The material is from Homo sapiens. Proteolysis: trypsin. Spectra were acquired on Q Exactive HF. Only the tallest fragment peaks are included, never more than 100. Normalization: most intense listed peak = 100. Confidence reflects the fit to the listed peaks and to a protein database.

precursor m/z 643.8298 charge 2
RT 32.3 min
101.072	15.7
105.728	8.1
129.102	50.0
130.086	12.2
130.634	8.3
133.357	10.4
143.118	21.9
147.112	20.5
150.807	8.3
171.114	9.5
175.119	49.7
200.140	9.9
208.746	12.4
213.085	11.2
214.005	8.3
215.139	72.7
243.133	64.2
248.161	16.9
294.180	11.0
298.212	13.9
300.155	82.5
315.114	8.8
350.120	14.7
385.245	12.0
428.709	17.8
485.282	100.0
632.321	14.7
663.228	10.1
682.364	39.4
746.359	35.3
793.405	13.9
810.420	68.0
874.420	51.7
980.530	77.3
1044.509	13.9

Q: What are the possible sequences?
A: IEGIQNM[+15.9949]PNVR
Conf.: secure

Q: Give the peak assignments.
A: 175.119 y1 +R, 485.282 y4 +PNV, 632.321 y5 +M[+15.9949], 746.359 y6 +N, 874.420 y7 +Q, 243.133 b2 +IE, 300.155 b3 +G, 682.364 y6-CH4SO, 810.420 y7-CH4SO, 980.530 y9-CH4SO, 215.139 a2, 143.118 internal GI-CO, 171.114 internal GI, 101.072 immonium Q

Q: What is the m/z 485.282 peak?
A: The ion observed at m/z 485.282 is y4. It represents the last 4 residues (PNVR), charge 1+.